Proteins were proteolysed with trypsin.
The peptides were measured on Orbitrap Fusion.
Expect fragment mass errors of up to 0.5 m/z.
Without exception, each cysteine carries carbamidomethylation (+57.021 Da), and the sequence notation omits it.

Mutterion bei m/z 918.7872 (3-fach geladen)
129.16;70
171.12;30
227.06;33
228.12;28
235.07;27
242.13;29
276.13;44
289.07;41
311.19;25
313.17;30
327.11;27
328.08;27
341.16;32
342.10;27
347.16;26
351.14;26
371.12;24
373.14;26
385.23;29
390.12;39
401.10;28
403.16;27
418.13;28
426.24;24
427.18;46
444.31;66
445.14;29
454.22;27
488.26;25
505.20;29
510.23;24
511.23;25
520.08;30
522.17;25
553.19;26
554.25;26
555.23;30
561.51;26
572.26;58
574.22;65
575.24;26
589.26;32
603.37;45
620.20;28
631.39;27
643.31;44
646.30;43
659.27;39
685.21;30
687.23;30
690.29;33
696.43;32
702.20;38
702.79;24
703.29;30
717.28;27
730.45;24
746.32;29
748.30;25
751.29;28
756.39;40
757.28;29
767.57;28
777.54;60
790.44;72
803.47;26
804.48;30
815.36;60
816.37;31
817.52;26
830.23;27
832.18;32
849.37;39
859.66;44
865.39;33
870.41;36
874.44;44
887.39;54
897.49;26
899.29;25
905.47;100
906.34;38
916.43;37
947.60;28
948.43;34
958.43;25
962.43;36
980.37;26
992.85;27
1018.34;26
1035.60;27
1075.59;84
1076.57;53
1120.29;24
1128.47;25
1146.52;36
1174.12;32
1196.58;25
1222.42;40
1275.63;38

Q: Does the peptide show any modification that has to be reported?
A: The answer is yes: oxidation on M7.

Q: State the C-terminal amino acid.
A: K = lysine.

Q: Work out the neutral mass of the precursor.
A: Mass (neutral) 2753.340 Da, computed as (m/z − 1.00728) × 3.

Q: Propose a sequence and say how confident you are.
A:
  FKPDDVM(ox)IQTCQEAGIDFAQALIK, probability 99%

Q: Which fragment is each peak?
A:
m/z 444.31: y4
m/z 572.26: y5
m/z 643.31: y6
m/z 790.44: y7
m/z 905.47: y8
m/z 1075.59: y10
m/z 1146.52: y11
m/z 1275.63: y12
m/z 276.13: b2
m/z 373.14: b3
m/z 488.26: b4
m/z 603.37: b5
m/z 849.37: b7
m/z 962.43: b8
m/z 242.13: y2-H2O
m/z 426.24: y4-H2O
m/z 702.20: y13++ or b6
m/z 906.34: y8 iso1

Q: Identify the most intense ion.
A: m/z 905.47: y8, the last 8 residues (DFAQALIK), charge 1+.

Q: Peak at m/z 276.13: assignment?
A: Assignment for m/z 276.13: b2, i.e. the first 2 residues (FK), charge 1+.